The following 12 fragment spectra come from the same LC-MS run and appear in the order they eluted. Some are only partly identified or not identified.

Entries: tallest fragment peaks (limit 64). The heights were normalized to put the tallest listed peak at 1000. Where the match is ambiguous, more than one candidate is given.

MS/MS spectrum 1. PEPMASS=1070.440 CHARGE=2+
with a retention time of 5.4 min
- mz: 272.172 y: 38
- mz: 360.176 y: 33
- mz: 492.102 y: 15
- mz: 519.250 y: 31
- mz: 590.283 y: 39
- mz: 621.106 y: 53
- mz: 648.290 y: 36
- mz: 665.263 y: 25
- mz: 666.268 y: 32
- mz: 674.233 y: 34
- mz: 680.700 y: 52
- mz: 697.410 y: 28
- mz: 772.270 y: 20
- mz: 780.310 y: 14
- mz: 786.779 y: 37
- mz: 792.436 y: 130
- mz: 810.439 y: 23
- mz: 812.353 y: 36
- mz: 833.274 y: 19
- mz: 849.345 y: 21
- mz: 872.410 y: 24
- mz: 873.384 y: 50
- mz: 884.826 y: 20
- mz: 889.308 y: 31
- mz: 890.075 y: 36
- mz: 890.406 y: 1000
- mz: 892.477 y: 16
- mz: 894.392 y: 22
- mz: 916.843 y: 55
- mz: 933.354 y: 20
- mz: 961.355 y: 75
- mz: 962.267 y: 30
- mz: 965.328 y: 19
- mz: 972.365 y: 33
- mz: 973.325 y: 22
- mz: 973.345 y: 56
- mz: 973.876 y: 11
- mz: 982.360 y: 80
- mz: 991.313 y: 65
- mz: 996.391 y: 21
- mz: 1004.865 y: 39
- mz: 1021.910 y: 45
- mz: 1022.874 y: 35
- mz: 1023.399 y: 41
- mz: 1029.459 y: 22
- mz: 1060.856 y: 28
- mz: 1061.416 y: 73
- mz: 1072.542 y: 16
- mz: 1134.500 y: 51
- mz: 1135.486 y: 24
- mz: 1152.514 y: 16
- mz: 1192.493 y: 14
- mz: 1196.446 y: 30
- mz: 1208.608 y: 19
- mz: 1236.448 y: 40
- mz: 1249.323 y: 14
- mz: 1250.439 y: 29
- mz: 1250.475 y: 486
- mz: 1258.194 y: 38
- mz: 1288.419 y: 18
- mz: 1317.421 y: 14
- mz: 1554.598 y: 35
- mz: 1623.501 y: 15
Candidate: no peptide assigned

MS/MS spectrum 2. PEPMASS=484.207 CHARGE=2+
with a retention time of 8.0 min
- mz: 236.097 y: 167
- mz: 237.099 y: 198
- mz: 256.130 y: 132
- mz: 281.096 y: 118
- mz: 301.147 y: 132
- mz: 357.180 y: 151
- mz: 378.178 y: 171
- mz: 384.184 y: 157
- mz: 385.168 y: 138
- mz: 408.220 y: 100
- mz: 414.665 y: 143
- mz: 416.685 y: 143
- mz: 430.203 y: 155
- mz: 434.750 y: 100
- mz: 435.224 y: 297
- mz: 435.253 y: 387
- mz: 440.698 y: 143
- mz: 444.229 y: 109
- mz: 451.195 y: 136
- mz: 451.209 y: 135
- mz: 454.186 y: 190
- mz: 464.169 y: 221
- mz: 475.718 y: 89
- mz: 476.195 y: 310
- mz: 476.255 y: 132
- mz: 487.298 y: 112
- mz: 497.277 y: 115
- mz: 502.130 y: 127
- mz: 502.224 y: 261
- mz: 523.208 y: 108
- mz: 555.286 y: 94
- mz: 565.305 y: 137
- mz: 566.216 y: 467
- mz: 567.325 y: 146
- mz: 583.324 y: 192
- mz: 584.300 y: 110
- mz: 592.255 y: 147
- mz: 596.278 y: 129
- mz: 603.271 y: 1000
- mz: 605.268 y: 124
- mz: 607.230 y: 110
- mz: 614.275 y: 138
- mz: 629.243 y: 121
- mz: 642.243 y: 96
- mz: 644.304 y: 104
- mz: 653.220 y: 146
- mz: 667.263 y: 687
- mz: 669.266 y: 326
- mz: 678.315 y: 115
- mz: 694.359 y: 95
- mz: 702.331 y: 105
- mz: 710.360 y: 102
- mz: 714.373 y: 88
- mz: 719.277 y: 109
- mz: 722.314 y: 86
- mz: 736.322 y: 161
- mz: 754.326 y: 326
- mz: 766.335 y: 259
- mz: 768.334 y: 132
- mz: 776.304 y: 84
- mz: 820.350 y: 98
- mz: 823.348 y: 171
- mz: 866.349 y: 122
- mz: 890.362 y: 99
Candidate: no reliable match

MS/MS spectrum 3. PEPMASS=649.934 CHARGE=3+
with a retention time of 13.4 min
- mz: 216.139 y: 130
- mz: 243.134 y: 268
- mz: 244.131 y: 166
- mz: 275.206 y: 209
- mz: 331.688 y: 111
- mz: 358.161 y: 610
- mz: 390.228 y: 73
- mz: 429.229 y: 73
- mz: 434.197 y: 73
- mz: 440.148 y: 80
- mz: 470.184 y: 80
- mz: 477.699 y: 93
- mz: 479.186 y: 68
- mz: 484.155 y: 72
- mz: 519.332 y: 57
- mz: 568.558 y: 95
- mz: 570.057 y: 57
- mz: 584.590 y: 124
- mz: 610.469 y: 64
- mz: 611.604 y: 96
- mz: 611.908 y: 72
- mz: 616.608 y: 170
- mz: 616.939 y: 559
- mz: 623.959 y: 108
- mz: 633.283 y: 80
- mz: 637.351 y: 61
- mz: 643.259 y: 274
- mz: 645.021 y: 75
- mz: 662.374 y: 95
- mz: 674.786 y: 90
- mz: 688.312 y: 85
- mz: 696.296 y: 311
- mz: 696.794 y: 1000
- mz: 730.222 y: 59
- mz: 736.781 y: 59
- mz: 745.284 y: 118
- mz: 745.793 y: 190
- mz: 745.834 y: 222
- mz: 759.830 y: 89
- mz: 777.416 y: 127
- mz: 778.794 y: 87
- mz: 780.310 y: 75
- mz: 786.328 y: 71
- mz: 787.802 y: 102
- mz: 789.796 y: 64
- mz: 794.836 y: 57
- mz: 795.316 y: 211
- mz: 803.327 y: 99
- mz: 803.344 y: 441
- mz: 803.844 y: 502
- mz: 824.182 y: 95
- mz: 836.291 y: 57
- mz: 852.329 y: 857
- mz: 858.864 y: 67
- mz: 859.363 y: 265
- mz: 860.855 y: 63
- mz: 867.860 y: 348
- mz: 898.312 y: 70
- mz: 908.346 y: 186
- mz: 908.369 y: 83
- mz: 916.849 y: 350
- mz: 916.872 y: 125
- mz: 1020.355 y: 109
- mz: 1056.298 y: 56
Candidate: unassigned

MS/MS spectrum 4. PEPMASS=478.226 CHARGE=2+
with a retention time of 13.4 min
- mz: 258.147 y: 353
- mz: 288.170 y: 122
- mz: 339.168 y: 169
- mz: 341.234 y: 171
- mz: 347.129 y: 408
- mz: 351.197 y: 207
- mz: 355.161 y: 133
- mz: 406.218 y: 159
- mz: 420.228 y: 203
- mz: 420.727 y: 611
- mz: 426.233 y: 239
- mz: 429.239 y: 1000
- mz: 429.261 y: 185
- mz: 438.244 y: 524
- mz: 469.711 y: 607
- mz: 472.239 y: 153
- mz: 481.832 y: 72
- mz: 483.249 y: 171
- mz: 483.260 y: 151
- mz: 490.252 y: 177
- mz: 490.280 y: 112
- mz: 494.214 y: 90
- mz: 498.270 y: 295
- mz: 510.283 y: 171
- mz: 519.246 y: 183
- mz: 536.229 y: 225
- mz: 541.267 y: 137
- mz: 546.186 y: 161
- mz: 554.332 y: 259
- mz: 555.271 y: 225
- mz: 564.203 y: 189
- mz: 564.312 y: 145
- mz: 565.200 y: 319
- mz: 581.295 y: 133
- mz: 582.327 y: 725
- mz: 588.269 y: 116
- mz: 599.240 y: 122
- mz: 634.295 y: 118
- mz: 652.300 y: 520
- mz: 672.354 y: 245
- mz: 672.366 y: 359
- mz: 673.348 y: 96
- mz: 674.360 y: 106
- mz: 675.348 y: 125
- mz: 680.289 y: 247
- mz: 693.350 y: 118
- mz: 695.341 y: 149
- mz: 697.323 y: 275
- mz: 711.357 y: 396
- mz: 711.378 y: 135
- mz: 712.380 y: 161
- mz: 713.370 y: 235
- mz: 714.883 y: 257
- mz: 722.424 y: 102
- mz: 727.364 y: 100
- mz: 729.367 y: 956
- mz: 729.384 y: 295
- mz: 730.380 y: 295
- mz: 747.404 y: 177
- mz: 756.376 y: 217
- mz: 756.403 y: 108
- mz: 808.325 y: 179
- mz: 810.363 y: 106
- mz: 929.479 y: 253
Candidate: not identified

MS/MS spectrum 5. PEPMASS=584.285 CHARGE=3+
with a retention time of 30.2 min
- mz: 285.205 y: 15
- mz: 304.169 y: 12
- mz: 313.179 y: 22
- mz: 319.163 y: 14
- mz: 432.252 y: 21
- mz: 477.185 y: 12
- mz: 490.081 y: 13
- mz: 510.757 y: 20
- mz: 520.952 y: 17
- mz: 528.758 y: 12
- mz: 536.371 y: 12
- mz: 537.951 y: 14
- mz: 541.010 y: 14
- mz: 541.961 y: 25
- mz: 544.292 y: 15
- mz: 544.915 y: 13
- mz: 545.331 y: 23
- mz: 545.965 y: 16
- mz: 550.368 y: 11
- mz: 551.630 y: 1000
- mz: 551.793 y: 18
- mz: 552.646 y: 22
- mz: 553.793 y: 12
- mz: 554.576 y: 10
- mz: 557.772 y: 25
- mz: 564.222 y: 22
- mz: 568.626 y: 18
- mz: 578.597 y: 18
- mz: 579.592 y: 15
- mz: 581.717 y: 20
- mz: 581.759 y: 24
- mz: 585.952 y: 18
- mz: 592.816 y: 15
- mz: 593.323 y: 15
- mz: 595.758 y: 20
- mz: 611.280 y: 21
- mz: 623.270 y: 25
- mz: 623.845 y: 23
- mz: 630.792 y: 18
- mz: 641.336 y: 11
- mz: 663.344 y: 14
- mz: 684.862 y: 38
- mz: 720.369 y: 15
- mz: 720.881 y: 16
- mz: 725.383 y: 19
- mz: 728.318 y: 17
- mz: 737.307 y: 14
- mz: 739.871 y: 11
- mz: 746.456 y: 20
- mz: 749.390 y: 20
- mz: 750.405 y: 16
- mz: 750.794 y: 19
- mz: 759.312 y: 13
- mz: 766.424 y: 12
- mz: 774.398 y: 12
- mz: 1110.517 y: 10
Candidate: GRAPSRDEGS[+79.9663]LLLGSR (weak); or GRAPSRDEGSLLLGS[+79.9663]R (very weak); or GRAPS[+79.9663]RDEGSLLLGSR (very weak)
Too few site-determining ions to place the modification firmly.
Annotation (first sequence): 432.252 (y4), 545.331 (y5), 313.179 (b6(2+)), 592.816 (y11-H3PO4(2+)), 684.862 (y13-H3PO4(2+)), 551.630 (parent-H3PO4(3+)), 593.323 (y11-H3PO4(2+) M+1)

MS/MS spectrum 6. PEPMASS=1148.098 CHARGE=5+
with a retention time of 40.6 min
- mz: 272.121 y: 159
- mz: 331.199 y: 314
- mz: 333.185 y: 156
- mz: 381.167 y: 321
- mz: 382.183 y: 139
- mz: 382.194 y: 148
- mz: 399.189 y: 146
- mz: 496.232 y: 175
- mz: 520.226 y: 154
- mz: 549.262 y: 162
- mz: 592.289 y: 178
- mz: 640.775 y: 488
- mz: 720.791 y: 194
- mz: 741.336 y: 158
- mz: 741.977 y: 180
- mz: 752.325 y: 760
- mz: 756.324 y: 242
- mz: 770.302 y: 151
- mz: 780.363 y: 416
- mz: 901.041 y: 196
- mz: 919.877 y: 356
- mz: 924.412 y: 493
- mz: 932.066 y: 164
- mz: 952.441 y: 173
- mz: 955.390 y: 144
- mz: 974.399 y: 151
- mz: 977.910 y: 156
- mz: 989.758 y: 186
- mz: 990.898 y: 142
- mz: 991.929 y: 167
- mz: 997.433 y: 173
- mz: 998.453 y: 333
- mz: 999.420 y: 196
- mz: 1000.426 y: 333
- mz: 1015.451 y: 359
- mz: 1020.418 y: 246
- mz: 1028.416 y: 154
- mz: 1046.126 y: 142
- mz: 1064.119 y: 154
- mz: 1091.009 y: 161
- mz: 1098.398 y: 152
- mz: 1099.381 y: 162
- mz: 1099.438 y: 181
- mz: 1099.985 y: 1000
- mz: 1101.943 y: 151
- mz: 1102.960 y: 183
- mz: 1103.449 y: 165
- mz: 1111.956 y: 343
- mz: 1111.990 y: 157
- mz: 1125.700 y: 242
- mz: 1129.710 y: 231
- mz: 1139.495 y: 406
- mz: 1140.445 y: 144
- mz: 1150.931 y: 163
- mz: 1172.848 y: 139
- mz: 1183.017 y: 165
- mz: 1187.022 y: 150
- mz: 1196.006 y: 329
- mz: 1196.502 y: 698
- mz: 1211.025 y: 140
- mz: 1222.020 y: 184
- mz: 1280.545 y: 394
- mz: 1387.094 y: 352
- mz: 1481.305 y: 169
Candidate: unknown

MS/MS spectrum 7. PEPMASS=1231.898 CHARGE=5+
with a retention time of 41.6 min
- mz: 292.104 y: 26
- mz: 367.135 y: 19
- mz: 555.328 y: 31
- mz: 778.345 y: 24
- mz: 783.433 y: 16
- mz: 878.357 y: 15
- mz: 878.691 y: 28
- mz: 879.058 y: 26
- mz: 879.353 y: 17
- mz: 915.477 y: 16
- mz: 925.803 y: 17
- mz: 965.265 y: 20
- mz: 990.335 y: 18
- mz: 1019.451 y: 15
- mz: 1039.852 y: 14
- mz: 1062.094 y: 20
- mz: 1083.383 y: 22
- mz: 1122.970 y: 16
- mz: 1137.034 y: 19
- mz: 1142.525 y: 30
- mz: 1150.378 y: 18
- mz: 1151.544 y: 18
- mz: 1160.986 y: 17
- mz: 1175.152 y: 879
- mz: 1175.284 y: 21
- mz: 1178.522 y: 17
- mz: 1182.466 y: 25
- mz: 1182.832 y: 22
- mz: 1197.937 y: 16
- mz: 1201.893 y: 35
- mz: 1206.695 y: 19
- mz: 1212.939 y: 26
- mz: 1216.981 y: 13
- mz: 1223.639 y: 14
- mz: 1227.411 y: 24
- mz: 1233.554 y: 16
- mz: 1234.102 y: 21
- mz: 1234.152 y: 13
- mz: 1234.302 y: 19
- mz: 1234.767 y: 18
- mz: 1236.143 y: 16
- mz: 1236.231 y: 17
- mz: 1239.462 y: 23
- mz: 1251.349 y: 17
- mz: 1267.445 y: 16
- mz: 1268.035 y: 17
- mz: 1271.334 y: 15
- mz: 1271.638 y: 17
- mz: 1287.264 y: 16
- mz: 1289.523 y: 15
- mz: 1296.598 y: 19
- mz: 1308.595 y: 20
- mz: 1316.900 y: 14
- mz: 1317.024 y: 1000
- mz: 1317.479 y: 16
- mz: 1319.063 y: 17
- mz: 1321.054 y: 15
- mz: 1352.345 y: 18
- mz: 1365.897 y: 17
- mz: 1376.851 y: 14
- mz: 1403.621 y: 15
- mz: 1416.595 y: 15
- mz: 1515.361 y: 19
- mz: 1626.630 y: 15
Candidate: unidentified

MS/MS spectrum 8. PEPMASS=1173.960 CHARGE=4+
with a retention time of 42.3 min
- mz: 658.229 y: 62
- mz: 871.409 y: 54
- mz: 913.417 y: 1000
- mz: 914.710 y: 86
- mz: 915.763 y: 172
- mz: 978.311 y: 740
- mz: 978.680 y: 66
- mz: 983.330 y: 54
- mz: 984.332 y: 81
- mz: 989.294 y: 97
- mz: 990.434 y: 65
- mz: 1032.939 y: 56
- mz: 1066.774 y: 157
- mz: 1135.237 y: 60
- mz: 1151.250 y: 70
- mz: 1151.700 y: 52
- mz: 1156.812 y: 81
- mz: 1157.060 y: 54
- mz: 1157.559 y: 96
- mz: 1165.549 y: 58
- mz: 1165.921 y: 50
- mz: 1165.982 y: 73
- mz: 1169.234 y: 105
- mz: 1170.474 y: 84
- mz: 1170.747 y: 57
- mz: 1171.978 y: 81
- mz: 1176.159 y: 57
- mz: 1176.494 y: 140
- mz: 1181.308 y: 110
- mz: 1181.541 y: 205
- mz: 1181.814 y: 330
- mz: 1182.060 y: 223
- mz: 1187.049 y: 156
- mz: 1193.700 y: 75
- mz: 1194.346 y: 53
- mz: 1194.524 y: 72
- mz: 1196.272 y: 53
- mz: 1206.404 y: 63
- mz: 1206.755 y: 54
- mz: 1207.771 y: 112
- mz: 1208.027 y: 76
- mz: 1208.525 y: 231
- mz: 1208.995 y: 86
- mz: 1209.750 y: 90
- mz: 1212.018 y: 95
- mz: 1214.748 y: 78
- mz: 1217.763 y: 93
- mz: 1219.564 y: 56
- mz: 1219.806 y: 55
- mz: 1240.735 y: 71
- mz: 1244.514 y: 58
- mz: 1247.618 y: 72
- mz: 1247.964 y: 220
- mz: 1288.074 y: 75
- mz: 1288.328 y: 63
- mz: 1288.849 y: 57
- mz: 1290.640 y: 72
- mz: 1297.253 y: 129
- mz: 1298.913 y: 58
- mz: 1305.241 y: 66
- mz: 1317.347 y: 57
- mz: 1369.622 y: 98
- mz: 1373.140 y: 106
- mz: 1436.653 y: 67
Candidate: none found

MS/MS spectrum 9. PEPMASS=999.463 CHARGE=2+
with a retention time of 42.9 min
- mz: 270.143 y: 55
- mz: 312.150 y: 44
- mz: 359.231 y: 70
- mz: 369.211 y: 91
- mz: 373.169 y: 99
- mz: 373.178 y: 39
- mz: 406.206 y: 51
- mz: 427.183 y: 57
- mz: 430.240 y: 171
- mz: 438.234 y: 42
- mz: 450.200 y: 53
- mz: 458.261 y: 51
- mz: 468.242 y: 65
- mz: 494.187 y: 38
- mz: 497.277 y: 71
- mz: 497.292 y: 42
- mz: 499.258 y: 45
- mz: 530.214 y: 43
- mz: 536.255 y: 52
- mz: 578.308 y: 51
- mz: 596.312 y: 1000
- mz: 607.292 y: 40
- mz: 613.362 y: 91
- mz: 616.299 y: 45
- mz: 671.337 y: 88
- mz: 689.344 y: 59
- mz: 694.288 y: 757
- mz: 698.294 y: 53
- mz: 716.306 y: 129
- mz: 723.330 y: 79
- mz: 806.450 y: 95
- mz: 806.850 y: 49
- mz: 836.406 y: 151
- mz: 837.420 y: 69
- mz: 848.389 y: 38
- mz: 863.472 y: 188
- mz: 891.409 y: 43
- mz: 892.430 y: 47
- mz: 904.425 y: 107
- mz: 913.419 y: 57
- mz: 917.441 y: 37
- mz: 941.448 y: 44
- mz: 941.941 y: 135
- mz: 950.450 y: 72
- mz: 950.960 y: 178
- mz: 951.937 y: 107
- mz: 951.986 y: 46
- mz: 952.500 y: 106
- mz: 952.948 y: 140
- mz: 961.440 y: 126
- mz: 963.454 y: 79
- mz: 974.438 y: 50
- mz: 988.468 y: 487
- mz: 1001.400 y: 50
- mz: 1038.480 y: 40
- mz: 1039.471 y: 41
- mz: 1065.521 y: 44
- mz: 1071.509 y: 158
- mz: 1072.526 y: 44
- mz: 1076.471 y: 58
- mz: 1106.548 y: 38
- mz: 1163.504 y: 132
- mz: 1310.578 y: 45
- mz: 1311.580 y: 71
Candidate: unknown

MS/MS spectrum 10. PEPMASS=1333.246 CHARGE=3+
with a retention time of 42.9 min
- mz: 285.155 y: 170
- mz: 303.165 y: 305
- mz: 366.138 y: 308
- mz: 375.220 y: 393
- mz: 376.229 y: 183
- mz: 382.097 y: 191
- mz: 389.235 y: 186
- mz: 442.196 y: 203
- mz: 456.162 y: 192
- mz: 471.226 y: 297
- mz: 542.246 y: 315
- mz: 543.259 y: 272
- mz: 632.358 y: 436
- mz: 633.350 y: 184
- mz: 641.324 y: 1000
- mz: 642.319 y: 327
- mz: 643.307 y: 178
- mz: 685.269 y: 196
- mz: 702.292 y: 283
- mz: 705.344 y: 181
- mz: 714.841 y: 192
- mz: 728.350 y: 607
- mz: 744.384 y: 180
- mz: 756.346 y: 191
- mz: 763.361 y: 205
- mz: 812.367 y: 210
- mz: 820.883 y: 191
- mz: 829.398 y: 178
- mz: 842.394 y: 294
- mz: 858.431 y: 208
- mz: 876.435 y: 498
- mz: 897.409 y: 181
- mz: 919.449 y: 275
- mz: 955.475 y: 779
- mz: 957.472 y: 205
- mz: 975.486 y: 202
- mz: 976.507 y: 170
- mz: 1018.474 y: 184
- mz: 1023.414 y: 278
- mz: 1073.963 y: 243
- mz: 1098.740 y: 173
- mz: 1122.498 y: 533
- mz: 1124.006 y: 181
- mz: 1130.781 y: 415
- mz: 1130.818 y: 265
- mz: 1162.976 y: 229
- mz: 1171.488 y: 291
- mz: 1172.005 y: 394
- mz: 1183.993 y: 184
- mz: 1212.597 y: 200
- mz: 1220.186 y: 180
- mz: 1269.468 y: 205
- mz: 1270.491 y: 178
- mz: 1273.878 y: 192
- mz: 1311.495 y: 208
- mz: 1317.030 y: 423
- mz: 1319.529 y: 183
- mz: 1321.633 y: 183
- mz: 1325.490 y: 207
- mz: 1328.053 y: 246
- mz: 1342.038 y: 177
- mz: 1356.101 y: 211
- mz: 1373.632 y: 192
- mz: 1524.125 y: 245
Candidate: unknown

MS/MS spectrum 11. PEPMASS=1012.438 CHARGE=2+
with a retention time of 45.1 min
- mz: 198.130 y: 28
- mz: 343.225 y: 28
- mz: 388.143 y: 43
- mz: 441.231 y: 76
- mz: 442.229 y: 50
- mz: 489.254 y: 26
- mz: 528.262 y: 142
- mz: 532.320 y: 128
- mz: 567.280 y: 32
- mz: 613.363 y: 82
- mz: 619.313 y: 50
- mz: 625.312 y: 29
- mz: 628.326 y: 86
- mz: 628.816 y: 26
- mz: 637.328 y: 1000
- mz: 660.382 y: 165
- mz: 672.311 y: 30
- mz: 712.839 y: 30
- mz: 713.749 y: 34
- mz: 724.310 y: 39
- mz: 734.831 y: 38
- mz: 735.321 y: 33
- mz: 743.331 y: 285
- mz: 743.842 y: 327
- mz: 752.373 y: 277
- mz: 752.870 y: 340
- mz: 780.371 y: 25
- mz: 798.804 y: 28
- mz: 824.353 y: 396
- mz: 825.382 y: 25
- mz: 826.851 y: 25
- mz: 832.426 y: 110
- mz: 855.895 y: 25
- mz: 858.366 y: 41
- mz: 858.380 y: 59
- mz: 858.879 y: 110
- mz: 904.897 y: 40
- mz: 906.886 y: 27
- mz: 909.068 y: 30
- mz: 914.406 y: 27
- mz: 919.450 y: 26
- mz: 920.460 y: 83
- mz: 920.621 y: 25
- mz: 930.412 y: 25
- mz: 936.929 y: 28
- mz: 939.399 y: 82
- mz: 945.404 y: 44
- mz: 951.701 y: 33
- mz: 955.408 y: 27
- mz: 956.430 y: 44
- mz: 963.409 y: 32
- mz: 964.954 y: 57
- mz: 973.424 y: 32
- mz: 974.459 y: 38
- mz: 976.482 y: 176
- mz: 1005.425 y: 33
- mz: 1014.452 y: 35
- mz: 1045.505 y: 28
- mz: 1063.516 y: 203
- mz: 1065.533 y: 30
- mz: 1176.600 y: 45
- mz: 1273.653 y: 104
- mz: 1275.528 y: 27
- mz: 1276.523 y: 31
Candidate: no peptide assigned

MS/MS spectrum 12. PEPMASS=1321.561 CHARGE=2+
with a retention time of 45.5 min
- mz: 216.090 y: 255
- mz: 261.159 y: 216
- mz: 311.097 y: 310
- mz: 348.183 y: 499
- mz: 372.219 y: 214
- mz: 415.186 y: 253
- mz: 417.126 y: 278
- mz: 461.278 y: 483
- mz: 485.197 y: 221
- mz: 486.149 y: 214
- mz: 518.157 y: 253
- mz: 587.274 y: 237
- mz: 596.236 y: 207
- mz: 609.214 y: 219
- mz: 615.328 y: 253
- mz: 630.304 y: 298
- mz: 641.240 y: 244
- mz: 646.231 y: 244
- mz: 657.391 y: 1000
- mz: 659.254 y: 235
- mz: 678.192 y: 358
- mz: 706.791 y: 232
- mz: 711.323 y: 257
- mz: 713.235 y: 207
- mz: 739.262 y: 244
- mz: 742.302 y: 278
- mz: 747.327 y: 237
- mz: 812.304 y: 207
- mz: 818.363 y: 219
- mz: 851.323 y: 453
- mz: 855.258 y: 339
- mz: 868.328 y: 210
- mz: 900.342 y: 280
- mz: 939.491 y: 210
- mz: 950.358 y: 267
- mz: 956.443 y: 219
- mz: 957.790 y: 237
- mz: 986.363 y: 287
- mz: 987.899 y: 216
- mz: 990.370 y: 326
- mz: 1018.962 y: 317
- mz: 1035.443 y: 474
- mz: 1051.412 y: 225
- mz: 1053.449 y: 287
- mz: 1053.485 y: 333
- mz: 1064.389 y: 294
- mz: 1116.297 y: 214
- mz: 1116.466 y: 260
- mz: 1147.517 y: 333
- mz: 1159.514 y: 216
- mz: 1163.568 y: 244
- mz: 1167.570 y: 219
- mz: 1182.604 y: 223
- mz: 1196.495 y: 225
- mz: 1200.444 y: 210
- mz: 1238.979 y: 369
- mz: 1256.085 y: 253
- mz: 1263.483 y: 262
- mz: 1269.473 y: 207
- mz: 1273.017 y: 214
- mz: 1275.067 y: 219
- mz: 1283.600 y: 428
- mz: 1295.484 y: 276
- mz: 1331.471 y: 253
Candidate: no confident match

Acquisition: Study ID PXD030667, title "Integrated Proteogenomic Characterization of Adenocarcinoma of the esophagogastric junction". The biological material was derived from Homo sapiens. Protease: trypsin. Tandem mass spectra were obtained on autoflex.